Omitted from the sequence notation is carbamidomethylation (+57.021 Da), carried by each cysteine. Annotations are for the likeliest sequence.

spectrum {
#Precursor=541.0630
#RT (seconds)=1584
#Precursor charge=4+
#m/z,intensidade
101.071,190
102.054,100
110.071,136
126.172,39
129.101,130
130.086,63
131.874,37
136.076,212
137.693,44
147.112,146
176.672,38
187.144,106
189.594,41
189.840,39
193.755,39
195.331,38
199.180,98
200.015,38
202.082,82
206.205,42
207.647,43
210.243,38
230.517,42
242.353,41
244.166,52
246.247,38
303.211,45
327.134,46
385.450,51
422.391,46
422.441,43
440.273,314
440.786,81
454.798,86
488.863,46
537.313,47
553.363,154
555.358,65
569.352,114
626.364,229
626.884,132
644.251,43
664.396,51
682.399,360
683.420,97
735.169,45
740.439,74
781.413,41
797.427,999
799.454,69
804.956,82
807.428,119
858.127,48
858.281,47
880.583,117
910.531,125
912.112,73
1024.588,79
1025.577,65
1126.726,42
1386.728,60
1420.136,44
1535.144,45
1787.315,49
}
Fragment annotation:
- y1, 147.112
- y2, 303.211
- y3, 440.273
- y4, 553.363
- y5, 682.399
- y6, 797.427
- y15(2+), 910.531
- b8(2+), 454.798
- b10(2+), 569.352
- b11(2+), 626.364
- b14(2+), 804.956
- y1-H2O, 129.101
- y1-NH3, 130.086
- y5-H2O, 664.396
- a1, 101.071
- imm(E), 102.054
- imm(H), 110.071
Possible identities:
* QGRRVVVITQNIDELHRK [99%]
Mods: none | Chemical formula: C92H161N33O27 | Error: -0.5 ppm | Share of listed intensity explained: 54% | From protein: NAD-dependent protein deacylase sirtuin-5, mitochondrial (SIRT5, Q9NXA8) | Location: 131-148 | Organism: Homo sapiens | Neutral mass: 2160.223 Da | Order not shown by the fragments: Q1-R3, R4-I8, T9-Q10

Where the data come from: Material from Homo sapiens was analysed. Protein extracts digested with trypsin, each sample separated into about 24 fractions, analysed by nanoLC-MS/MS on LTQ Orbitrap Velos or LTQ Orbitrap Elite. Digestion protease: trypsin. These are HCD spectra.